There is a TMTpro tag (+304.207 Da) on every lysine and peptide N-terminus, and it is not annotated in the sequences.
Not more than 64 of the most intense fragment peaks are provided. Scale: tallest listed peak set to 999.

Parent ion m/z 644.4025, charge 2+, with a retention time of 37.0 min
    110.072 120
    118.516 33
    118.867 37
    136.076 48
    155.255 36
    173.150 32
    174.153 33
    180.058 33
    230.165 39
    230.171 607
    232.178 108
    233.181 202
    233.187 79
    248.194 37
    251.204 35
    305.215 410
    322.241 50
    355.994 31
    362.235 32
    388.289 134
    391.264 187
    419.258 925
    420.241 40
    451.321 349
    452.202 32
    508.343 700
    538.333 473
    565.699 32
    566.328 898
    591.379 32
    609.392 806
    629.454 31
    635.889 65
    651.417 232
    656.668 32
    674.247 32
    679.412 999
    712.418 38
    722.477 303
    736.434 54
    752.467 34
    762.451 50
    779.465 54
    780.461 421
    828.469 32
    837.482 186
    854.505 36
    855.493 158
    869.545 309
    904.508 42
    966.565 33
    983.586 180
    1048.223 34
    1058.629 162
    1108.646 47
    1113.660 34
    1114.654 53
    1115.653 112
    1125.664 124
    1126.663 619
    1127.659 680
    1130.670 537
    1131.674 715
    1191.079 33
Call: GGFLTGK, 0.75
Measured neutral mass: 1286.790 Da
Annotated peaks: b(4) at 679.412 | b(2) at 419.258 | b(3) at 566.328 | y(3) at 609.392 | y(2) at 508.343 | a(3) at 538.333 | b(5) at 780.461 | cleaved tag at 305.215 | y(1) at 451.321 | y(5) at 869.545 | y(4) at 722.477 | a(4) at 651.417 | a(2) at 391.264 | b(6) at 837.482 | p-NH3^2 at 635.889 | b(5)-H2O at 762.451 | a(5) at 752.467 | y(3)-H2O at 591.379 | b(1) at 362.235

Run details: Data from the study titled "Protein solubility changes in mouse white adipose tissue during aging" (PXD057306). Sample origin: Mus musculus. The study examines how protein solubility (the insoluble proteome) changes in mouse white adipose tissue with aging. Soluble and insoluble tissue fractions were labeled with 18-plex TMT, pooled into one mix, and analyzed as a series of basic pH reverse phase fractions. The sample: run type: fraction series; material: white adipose tissue; fraction: basic pH reverse phase fraction 40. Proteolysis: trypsin. Tandem mass spectra were obtained on Q Exactive HF by means of HCD fragmentation.